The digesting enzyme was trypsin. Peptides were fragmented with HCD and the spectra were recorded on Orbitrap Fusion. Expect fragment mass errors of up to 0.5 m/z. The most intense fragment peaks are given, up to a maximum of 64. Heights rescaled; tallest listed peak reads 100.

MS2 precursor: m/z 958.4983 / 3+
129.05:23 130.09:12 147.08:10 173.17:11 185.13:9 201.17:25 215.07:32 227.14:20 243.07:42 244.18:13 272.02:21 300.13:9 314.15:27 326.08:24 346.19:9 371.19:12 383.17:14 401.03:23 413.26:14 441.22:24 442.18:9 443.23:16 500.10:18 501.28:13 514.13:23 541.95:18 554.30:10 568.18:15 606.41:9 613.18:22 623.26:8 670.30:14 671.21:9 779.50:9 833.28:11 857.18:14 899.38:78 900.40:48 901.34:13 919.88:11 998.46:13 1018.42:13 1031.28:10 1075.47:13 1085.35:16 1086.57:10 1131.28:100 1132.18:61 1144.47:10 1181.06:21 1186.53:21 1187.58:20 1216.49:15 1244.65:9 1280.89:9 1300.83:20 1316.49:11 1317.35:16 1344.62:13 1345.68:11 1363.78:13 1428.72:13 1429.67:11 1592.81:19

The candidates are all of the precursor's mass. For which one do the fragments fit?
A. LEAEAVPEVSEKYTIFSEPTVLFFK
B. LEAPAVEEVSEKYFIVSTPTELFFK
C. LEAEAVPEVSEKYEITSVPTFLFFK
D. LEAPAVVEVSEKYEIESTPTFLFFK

C = LEAEAVPEVSEKYEITSVPTFLFFK. Matched b and y fragment ions: 16 for A, 11 for B, 21 for C and 12 for D.

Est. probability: 0.99
Ion assignments: 1131.28 y(19)++, 899.38 y(7), 900.40 y(7) iso1, 243.07 b(2), 215.07 a(2), 314.15 b(3), 441.22 y(3), 129.05 y(1)-H2O, 514.13 b(5), 613.18 b(6), 1181.06 y(20)++, 1186.53 y(10), 443.23 b(4), 1428.72 y(12), 998.46 y(8), 1018.42 y(17)++, 1316.49 y(23)++, 1429.67 y(12) iso1, 554.30 y(4), 147.08 y(1), 442.18 y(3) iso1, 1280.89 y(22)++